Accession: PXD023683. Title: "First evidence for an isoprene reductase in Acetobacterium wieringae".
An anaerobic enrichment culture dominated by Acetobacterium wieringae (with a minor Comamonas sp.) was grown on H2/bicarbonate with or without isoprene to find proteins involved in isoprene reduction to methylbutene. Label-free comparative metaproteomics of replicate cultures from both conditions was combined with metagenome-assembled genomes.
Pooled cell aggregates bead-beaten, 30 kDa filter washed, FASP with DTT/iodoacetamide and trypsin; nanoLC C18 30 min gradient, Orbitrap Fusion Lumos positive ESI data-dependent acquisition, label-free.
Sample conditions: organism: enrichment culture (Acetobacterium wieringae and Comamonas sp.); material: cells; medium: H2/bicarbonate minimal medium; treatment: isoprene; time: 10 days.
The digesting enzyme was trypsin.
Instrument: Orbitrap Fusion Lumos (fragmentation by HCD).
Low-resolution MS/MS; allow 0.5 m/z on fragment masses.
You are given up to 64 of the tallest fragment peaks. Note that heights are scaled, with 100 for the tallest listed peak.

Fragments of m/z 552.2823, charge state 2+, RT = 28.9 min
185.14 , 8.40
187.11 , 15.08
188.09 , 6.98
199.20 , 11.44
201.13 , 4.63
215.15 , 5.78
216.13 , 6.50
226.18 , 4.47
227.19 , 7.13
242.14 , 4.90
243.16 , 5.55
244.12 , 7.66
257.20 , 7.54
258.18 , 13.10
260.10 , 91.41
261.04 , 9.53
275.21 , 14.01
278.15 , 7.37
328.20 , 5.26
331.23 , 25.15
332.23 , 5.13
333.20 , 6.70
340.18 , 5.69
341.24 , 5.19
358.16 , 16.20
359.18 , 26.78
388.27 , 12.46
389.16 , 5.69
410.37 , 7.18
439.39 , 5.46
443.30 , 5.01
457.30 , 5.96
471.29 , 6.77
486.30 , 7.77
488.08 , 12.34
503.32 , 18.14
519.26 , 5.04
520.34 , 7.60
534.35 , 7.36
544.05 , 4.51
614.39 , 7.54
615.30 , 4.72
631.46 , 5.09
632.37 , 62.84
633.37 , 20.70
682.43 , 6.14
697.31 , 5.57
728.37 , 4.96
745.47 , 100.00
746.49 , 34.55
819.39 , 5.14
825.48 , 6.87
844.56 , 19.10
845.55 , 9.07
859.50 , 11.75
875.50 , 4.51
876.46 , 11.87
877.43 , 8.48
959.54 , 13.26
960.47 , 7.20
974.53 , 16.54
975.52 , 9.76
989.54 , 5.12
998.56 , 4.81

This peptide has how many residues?
It contains 10 residues.

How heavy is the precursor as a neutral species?
A neutral mass of 1102.550 Da follows from (m/z − 1.00728) × 2.

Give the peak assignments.
275.21: y2, 388.27: y3, 503.32: y4, 632.37: y5, 745.47: y6, 844.56: y7, 959.54: y8, 260.10: b3, 359.18: b4, 257.20: y2-H2O, 258.18: y2-NH3, 486.30: y4-NH3, 614.39: y5-H2O, 728.37: y6-NH3, 998.56: y9-H2O, 242.14: b3-H2O, 331.23: a4, 633.37: y5 13C, 746.49: y6 13C, 845.55: y7 13C, 960.47: y8 13C

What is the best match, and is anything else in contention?
SGDVIEDIQK
Chance of being right: 0.99

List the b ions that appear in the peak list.
b3 and b4.